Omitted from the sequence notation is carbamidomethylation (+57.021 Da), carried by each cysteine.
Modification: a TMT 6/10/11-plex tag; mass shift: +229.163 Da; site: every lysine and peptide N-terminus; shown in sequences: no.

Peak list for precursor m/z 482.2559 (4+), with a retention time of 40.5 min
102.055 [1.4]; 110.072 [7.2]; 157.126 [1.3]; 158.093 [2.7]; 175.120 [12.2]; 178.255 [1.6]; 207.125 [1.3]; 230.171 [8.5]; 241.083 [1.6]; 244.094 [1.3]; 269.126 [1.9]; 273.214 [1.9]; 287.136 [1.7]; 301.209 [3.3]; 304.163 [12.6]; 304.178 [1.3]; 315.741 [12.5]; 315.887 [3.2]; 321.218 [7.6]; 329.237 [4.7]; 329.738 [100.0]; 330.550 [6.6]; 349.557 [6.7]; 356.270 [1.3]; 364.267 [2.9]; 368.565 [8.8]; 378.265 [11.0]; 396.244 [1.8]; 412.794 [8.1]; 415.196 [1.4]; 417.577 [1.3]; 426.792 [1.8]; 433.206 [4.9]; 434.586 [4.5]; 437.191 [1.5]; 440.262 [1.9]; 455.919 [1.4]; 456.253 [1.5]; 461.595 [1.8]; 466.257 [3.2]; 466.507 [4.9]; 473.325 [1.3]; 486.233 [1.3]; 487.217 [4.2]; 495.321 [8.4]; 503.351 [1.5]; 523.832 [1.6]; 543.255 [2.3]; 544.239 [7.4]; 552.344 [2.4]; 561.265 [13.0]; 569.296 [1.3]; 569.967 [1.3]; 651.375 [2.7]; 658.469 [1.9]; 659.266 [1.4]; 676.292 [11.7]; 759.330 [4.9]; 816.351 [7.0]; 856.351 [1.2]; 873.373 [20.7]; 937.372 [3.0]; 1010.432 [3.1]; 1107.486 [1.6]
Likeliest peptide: AKPPHGGM[Oxidation]DQEER
Posterior probability: 99%
Could also be: none found
Elemental formula: C75[13C]8H134N22[15N]2O26S | Monoisotopic mass: 1924.9831 Da | Explained intensity: 80% | Bonds covered: 12 of 12 | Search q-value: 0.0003 | Protein: AAA ATPase (Dhaf_2031, B8FRF3) | Position in protein: 741-753 | Protein's organism: Desulfitobacterium hafniense | Observed mass: 1924.994 Da | Specificity: one end was not made by the enzyme
Ion assignments: [(102.055, "imm E"), (110.072, "imm H"), (158.093, "y1-NH3"), (175.120, "y1"), (230.171, "whole tag"), (244.094, "internal DQ"), (273.214, "a1"), (287.136, "y2-NH3"), (301.209, "b1"), (304.163, "y2"), (329.738, "b2++"), (330.550, "b5+++"), (349.557, "b6+++"), (368.565, "b7+++"), (378.265, "b3++"), (415.196, "y3-H2O"), (417.577, "b8+++"), (426.792, "b4++"), (433.206, "y3"), (455.919, "b9+++"), (456.253, "b9+++ 13C"), (466.257, "parent-CH4SO++++"), (466.507, "parent-CH4SO++++ 13C"), (495.321, "b5++"), (523.832, "b6++"), (543.255, "y4-H2O"), (544.239, "y4-NH3"), (552.344, "b7++"), (561.265, "y4"), (658.469, "b2"), (659.266, "y5-NH3"), (676.292, "y5"), (759.330, "y6-CH4SO"), (816.351, "y7-CH4SO"), (873.373, "y8-CH4SO"), (937.372, "y8"), (1010.432, "y9-CH4SO"), (1107.486, "y10-CH4SO")]

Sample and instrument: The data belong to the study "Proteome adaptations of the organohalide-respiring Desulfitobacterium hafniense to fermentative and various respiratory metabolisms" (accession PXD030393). Derived from Desulfitobacterium hafniense DCB-2. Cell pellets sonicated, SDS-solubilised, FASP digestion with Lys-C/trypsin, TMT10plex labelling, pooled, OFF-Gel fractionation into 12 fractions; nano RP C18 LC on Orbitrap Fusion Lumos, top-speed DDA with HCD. Recorded for this sample: strain: DCB-2; material: cells; extract: OFF-Gel peptide fraction; fraction: 05. The sample was digested using trypsin. Mass spectrometer: Orbitrap Fusion Lumos. Fragmentation method: HCD.